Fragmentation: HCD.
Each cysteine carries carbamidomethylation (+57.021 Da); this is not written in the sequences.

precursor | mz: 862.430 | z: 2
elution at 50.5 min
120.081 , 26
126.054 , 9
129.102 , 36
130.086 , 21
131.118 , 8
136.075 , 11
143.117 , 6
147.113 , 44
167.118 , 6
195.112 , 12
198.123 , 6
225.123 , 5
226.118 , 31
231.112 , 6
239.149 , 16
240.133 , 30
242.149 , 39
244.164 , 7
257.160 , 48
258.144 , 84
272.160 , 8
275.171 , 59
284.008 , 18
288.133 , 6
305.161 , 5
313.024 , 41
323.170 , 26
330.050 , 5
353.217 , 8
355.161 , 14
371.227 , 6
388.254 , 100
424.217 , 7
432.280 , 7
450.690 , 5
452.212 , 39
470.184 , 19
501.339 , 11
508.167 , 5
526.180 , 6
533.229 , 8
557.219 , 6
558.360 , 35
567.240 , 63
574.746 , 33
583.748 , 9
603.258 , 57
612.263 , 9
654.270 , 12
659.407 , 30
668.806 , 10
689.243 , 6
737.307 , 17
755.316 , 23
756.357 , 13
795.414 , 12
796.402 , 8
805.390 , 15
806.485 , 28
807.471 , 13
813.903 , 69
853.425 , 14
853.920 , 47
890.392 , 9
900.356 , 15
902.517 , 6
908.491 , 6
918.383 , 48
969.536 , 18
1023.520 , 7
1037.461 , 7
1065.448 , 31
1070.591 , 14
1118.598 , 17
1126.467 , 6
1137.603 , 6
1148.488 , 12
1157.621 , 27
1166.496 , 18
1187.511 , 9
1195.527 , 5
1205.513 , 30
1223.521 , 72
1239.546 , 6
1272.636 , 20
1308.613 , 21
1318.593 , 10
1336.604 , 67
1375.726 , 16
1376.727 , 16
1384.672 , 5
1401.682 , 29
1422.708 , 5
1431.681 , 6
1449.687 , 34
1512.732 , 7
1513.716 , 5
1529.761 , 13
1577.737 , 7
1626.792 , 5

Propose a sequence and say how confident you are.
PPQEDSTYFTGILQK
Conf.: secure, 99%
Other contenders: none

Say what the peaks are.
120.08: imm F, 129.10: y1-H2O, 130.09: y1-NH3, 136.08: imm Y, 147.11: y1, 167.12: a2, 195.11: b2, 198.12: PQ-CO internal, 226.12: PQ internal, 242.15: LQ internal, 257.16: y2-H2O, 258.14: y2-NH3, 272.16: TGI internal, 275.17: y2, 305.16: b3-H2O, 323.17: b3, 355.16: PQE internal, 371.23: y3-NH3, 388.25: y3, 424.22: a4, 452.21: b4, 470.18: PQED internal, 501.34: y4, 557.22: PQEDS internal, 558.36: y5, 567.24: b5, 654.27: b6, 659.41: y6, 737.31: b7-H2O, 755.32: b7, 805.39: y14-NH3^2, 813.90: y14^2, 853.43: p-H2O^2, 853.92: p-NH3^2, 890.39: a8, 918.38: b8, 969.54: y8, 1037.46: a9, 1065.45: b9, 1070.59: y9, 1148.49: b10-H2O, 1157.62: y10, 1166.50: b10, 1195.53: a11, 1205.51: b11-H2O, 1223.52: b11, 1272.64: y11, 1308.61: a12, 1318.59: b12-H2O, 1336.60: b12, 1384.67: y12-NH3, 1401.68: y12, 1431.68: b13-H2O, 1449.69: b13, 1577.74: b14, 1626.79: y14

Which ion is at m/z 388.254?
mz=388.254; ion=y3; description=the last 3 residues (LQK), charge 1+

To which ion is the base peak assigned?
m/z: 388.254 | Ion: y3 | Description: the last 3 residues (LQK), charge 1+